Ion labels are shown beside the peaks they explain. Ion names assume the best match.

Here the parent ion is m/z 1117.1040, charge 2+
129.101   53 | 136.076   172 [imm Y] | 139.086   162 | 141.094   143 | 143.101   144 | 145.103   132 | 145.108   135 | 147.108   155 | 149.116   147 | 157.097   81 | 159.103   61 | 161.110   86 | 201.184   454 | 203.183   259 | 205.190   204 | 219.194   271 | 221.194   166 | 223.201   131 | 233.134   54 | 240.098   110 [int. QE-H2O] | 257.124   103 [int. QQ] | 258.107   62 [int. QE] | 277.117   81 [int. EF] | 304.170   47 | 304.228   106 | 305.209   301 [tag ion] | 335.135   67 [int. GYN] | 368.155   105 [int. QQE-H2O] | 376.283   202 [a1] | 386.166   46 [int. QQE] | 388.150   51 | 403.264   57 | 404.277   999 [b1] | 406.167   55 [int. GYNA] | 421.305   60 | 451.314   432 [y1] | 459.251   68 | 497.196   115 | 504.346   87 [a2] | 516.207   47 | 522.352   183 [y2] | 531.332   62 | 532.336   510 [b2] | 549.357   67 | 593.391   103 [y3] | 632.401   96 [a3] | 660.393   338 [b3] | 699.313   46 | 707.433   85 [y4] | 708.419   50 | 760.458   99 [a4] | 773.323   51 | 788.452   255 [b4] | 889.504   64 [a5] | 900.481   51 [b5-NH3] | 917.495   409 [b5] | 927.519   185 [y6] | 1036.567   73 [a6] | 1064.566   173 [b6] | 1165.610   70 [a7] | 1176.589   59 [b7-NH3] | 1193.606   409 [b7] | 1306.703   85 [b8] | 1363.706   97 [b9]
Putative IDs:
1. (itraq8)-VQQQEFEIGYNAAK(itraq8) - near certain, 99%
Precursor error: -2.9 ppm
Matched intensity: 63%
Bonds covered: 13 of 13
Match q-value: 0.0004
Protein's organism: Phaeodactylum tricornutum
Precursor neutral mass: 2232.193 Da
Residues whose order the peaks leave open: none

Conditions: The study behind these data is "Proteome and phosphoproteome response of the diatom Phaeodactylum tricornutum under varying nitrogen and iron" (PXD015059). The sample was obtained from Phaeodactylum tricornutum. Digestion was done with trypsin. What were the spectra measured on? LTQ Orbitrap Velos.